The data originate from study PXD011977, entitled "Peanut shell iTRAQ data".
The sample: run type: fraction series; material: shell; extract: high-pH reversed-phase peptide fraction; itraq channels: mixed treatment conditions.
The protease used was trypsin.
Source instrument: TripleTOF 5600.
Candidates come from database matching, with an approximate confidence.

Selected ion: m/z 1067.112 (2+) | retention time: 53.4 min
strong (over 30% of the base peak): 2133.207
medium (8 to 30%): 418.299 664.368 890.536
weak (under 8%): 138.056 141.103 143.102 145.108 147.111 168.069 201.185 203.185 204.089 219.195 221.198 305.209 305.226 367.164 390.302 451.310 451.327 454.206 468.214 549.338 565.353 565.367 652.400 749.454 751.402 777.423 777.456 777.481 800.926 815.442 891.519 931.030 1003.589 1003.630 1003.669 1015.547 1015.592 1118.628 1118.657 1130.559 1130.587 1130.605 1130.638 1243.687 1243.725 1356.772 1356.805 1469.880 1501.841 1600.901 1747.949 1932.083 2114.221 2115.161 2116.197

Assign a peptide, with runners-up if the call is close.
[iTRAQ8plex]-LMDILIN[Deamidated]SLYSNK[iTRAQ8plex]
Reliability: 99%

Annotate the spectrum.
a1 390.302
b1 418.299
y1 451.310
b2 549.338
y2 565.367
y3 652.400
b3 664.368
a4 749.454
b4 777.456
y4 815.442
b5 890.536
b6 1003.630
y6 1015.592
b7 1118.657
y7 1130.605
y8 1243.687
y9 1356.772
y10 1469.880

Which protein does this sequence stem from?
Endoplasmin homolog (Ahy_A07g034704, A0A445CCH7), residues 89 to 101 (not unique: other genes encoding it, 1).

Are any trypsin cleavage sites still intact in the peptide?
No missed cleavages.

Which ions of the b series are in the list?
b1, b2, b3, b4, b5, b6 and b7.